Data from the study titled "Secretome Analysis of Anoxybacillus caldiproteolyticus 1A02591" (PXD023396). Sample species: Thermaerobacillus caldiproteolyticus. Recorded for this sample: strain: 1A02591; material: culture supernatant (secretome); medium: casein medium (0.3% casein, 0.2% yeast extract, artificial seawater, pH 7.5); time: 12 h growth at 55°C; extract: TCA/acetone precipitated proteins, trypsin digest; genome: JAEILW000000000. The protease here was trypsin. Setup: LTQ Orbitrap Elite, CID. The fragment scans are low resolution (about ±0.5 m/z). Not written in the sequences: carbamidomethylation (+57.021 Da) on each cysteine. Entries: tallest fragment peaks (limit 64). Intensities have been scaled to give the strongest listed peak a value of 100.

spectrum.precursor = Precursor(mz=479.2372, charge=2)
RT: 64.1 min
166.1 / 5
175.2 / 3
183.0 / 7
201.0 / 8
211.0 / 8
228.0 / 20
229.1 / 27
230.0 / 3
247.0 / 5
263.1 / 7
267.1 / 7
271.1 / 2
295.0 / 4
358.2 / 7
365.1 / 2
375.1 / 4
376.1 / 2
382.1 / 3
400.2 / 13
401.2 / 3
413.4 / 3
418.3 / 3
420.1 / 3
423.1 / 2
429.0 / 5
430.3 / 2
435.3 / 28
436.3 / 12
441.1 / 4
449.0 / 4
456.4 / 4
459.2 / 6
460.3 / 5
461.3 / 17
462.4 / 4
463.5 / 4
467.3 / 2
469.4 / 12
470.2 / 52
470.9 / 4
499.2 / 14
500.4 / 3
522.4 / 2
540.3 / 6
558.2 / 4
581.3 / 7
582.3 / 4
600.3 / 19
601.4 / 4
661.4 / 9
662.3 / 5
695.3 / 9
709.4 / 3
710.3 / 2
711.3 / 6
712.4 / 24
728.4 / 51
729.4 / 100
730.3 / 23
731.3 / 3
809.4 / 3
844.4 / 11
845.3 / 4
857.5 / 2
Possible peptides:
1. LDETVHPF - very strong
Mods: none
Elemental formula: C44H64N10O14
Monoisotopic mass: 956.4603 Da
Cleavages seen: 7 of 7
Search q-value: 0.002
Protein match: Metal-dependent carboxypeptidase (HNR31_002281, A0A7V9Z7J1)
Protein positions: 230-237
Assignments:
166.1	y1
201.0	a2
211.0	b2-H2O
229.1	b2
263.1	y2
358.2	b3
400.2	y3
401.2	y3 isotope
441.1	b4-H2O
459.2	b4
470.2	precursor-H2O(2+)
499.2	y4
500.4	y4 isotope
540.3	b5-H2O
558.2	b5
600.3	y5
601.4	y5 isotope
695.3	b6
711.3	y6-H2O
729.4	y6
730.3	y6 isotope
844.4	y7
845.3	y7 isotope